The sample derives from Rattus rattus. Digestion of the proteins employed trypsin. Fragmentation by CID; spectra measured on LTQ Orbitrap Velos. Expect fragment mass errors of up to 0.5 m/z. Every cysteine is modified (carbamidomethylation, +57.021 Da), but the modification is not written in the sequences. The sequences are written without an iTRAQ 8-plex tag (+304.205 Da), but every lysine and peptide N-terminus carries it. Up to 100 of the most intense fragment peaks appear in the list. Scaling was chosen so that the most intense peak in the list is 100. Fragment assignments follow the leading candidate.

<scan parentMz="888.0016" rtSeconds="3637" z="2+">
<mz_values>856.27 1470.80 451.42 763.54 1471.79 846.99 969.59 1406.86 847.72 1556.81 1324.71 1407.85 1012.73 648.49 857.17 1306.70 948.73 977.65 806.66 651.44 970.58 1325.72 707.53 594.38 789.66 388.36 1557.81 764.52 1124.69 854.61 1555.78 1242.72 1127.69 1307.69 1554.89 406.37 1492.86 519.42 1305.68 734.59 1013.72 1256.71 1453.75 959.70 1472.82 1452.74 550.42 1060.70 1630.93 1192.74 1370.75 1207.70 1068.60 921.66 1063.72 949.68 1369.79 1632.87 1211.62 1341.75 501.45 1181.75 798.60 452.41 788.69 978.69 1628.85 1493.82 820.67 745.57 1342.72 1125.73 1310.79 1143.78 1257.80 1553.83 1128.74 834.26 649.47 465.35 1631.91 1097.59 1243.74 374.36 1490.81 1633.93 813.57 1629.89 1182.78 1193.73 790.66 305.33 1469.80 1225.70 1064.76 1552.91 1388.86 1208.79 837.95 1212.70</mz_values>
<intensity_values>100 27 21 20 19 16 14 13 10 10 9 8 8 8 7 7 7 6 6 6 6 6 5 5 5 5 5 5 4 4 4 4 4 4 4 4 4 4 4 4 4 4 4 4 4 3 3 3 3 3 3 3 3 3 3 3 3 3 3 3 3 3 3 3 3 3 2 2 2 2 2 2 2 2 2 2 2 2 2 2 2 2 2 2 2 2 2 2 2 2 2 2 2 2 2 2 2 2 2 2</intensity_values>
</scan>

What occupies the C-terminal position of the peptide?
K, that is, lysine.

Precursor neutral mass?
It comes to 1773.989 Da, via (m/z − 1.00728) × 2.

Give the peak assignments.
{"y1": 451.42, "y2": 550.42, "y3": 651.44, "y4": 798.60, "y6": 1012.73, "y7": 1127.69, "y8": 1256.71, "y9": 1369.79, "b1": 406.37, "b2": 519.42, "b3": 648.49, "b4": 763.54, "b6": 977.65, "b7": 1124.69, "b8": 1225.70, "b9": 1324.71, "b2-H2O": 501.45, "b4-H2O": 745.57, "b6-H2O": 959.70, "b8-H2O": 1207.70, "b9-H2O": 1306.70, "y1 isotope": 452.41, "b3 isotope": 649.47, "b4 isotope": 764.52, "b6 isotope": 978.69, "y6 isotope": 1013.72, "b7 isotope": 1125.73, "y7 isotope": 1128.74, "b8-H2O isotope": 1208.79, "y8 isotope": 1257.80, "b9-H2O isotope": 1307.69, "b9 isotope": 1325.72}

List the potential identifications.
TIEDTLM[Oxidation]TVK (prob. 99%)

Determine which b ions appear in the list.
b1, b2, b3, b4, b6, b7, b8 and b9.